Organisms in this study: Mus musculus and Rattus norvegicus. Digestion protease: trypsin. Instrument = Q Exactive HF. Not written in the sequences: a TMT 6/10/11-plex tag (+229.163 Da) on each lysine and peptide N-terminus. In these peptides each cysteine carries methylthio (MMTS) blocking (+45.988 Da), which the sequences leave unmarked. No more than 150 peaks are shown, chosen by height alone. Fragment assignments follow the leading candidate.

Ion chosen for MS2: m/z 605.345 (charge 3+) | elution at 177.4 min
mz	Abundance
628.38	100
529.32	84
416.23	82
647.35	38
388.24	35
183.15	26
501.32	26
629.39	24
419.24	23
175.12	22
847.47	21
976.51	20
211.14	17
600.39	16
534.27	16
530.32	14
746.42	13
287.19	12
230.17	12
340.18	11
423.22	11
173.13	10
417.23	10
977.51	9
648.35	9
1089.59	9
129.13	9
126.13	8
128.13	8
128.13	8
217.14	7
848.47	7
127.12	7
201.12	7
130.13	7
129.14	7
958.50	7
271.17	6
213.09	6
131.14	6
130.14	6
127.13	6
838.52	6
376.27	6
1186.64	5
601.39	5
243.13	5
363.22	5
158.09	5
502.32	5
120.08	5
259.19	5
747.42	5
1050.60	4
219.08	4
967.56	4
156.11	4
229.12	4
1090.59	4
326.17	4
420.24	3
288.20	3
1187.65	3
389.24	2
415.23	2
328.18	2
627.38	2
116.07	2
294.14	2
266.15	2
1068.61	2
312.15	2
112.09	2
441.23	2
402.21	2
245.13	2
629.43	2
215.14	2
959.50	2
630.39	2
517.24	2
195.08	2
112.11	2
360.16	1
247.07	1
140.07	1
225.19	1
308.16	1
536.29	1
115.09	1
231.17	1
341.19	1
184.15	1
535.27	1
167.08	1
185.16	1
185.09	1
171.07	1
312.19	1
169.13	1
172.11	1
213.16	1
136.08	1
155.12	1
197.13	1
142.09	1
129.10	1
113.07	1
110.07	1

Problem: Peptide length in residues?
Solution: Residues: 14.

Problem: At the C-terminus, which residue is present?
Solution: Arginine, R.

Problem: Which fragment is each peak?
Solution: 175.12 = y1 +R, 288.20 = y2 +L, 419.24 = y3 +M, 534.27 = y4 +D, 647.35 = y5 +L, 746.42 = y6 +V, 847.47 = y7 +T, 976.51 = y8 +E, 1089.59 = y9 +L, 1186.64 = y10 +P, 287.19 = b1 +G, 416.23 = b2 +E, 529.32 = b3 +L, 628.38 = b4 +V, 838.52 = b6 +PL, 967.56 = b7 +E, 1068.61 = b8 +T, 158.09 = y1-NH3, 271.17 = y2-NH3, 402.21 = y3-NH3, 517.24 = y4-NH3, 415.23 = y7-H2O²⁺, 958.50 = y8-H2O, 536.29 = y9-H2O²⁺, 1050.60 = b8-H2O, 259.19 = a1, 388.24 = a2, 501.32 = a3, 600.39 = a4, 169.13 = internal-VP-CO, 173.13 = internal-TV-CO, 183.15 = internal-PL-CO, 185.16 = internal-LV-CO, 197.13 = internal-VP, 201.12 = internal-TV, 211.14 = internal-PL, 213.16 = internal-LV, 215.14 = internal-EL-CO, 217.14 = internal-ML-CO, 219.08 = internal-DM-CO, 229.12 = internal-LD, 243.13 = internal-EL, 245.13 = internal-ML, 247.07 = internal-DM, 328.18 = internal-VLD, 340.18 = internal-PLE, 360.16 = internal-LDM, 441.23 = internal-PLET, 112.09 = immonium R-NH3, 230.17 = whole tag, 126.13 = tag reporter, 127.12 = tag reporter, 127.13 = tag reporter, 128.13 = tag reporter, 128.13 = tag reporter, 129.13 = tag reporter, 129.14 = tag reporter, 130.13 = tag reporter, 130.14 = tag reporter, 131.14 = tag reporter, 184.15 = internal-PL-CO+i, 231.17 = whole tag+i, 341.19 = internal-PLE+i, 389.24 = a2+i, 417.23 = b2+i, 420.24 = y3+i, 502.32 = a3+i, 530.32 = b3+i, 535.27 = y4+i, 601.39 = a4+i, 629.39 = b4+i, 630.39 = b4+2i, 648.35 = y5+i, 747.42 = y6+i, 848.47 = y7+i, 959.50 = y8-H2O+i, 977.51 = y8+i, 1090.59 = y9+i, 1187.65 = y10+i

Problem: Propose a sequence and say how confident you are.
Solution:
1) GELVPLETVLDMLR (confidence 99%)

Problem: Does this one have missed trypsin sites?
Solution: None.

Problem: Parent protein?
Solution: Adenylate kinase isoenzyme 1 (Ak1, P39069, Rattus norvegicus), residues 64 to 77 (shared; other genes: 1).